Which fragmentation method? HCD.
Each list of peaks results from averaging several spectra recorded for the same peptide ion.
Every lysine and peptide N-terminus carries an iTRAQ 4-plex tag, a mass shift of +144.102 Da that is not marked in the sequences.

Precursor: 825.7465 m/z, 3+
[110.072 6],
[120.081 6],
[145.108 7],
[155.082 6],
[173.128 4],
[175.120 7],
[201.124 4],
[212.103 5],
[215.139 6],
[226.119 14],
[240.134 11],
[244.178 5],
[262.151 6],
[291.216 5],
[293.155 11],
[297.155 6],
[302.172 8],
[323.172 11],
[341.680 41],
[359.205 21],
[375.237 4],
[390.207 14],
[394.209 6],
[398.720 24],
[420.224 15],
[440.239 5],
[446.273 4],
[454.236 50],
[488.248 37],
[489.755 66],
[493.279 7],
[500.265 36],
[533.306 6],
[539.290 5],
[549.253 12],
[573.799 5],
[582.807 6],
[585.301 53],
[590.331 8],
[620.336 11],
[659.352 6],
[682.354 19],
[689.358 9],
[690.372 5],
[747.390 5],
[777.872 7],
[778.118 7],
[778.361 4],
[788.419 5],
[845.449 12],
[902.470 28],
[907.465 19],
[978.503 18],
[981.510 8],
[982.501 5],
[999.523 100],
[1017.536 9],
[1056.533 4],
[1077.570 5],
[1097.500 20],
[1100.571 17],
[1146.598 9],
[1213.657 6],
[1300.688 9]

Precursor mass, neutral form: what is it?
By the relation M = (m/z − 1.00728) × 3, M is 2474.218 Da.

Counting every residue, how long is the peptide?
Residue count: 23.

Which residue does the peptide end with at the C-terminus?
It is arginine (R).

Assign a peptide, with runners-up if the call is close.
VDEPPPQAVSLTPGGVS[Phospho]SSALSR [probable] or VDEPPPQAVSLTPGGVSS[Phospho]SALSR [outside chance]
Too few site-determining ions to place the modification firmly.

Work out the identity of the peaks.
999.52 [y11-H3PO4], 585.30 [b4], 488.25 [b3], 500.27 [y11-H3PO4++], 902.47 [y10-H3PO4], 359.21 [b2], 1097.50 [y11], 907.47 [b7], 682.35 [b5], 978.50 [b8], 1100.57 [y12-H3PO4], 420.22 [int. PPPQ], 226.12 [int. PQ], 549.25 [y11++], 845.45 [y9-H3PO4], 620.34 [y6], 323.17 [int. PPQ], 1300.69 [y14-H3PO4], 689.36 [y7-H3PO4], 1146.60 [b10-H2O], 590.33 [int. PPPQAV], 302.17 [int. SLT], 493.28 [int. PPQAV], 145.11 [cleaved tag], 175.12 [y1], 297.16 [int. PQA], 155.08 [int. PG], 394.21 [int. PPQA], 215.14 [int. LT], 262.15 [y2], 1213.66 [y13-H3PO4], 533.31 [y5], 212.10 [int. PGG], 244.18 [b1], 1077.57 [b9], 788.42 [y8-H3PO4], 690.37 [y7-H3PO4 iso1], 201.12 [int. SL], 375.24 [y3], 446.27 [y4], 173.13 [int. SL-CO]

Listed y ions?
y1, y2, y3, y4, y5, y6 and y11.

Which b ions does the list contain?
b1, b2, b3, b4, b5, b7, b8 and b9.